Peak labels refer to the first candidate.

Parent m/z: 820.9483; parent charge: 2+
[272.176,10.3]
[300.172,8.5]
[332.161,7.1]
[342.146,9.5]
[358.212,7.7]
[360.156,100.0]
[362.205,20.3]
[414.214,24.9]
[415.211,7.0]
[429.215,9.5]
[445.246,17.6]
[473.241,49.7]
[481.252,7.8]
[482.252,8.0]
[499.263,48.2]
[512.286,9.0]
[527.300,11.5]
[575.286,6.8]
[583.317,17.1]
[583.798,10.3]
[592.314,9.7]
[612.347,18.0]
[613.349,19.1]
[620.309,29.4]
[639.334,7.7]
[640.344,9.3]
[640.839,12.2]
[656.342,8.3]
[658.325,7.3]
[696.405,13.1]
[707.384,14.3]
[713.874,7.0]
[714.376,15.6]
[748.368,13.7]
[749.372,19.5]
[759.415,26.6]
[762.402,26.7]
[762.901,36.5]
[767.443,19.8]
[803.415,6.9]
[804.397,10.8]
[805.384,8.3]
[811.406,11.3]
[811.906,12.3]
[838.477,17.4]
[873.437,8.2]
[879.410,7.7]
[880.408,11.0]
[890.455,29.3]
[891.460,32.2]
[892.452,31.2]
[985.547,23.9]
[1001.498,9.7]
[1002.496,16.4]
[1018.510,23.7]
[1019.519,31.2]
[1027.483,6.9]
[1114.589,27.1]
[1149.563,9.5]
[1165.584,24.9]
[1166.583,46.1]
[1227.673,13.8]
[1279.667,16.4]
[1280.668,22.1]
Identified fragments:
414.214	b3
512.286	y4
527.300	b4
583.317	y5
656.342	b5
696.405	y6
707.384	y12 2+
767.443	y7
803.415	b6
838.477	y8
985.547	y9
1114.589	y10
1227.673	y11
Rank 1: NIWIEFAALAVEHK (99%)
PTMs: none; Molecular formula: C78H117N19O20; Theoretical neutral mass: 1639.8722 Da; Precursor error: +6.0 ppm; Explained intensity: 18%; Bonds covered: 9 of 13; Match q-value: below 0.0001; Neutral mass: 1639.882 Da; Stretches of unproven order: N1-I2, V11-K14
Probably mixed in: DPFLFQMFIHSQK/2 at m/z 819.41, with b3 360.156, y3 362.205, b4 473.241, y4 499.263, y5 612.347, b5 620.309, b6 748.368, y6 759.415, b7 879.410, y7 890.455, y8 1018.510, y9 1165.584

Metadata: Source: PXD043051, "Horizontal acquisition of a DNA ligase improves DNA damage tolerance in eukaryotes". Derived from Adineta vaga. The peptides result from digestion with trypsin. What were the spectra measured on? timsTOF Pro.